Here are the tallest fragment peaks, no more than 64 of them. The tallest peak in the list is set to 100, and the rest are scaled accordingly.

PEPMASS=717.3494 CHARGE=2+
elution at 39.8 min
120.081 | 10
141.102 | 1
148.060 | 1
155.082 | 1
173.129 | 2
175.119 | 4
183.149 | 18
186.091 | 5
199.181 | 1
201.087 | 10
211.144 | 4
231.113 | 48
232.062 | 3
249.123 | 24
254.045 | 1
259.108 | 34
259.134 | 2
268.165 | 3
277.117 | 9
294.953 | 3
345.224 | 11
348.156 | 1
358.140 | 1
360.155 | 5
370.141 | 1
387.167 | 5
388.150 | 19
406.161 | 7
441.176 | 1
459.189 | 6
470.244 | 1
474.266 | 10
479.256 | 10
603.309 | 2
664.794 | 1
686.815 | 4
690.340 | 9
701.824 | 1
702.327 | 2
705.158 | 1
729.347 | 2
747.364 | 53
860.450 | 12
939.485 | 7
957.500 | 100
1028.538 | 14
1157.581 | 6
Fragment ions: 175.119 [y(1)]; 345.224 [y(3)]; 474.266 [y(4)]; 603.309 [y(5)]; 690.340 [y(6)]; 747.364 [y(7)]; 860.450 [y(8)]; 957.500 [y(9)]; 479.256 [y(9)^2+]; 1028.538 [y(10)]; 1157.581 [y(11)]; 277.117 [b(2)]; 406.161 [b(3)]; 729.347 [y(7)-18]; 939.485 [y(9)-18]; 470.244 [y(9)-18^2+]; 259.108 [b(2)-18]; 388.150 [b(3)-18]; 459.189 [b(4)-18]; 249.123 [a(2)]; 183.149 [int(PI-28)]; 201.087 [int(Q[Deamidated]A)]; 211.144 [int(PI)]; 268.165 [int(PIG)]; 348.156 [int(FQ[Deamidated]A)]; 120.081 [Imm-F]
Interpretation: EFQ[Deamidated]APIGSEEGLR (very strong, 99%)
PTMs: deamidation on Q3
Formula: C62H96N16O23
Monoisotopic mass: 1432.6834 Da
Error: +0.6 ppm
Share of listed intensity explained: 81%
Species: Homo sapiens
Order taken from the database: E1-F2, G11-L12

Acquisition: The sample derives from Homo sapiens. Protease for the digest: trypsin. Fragmentation used: HCD.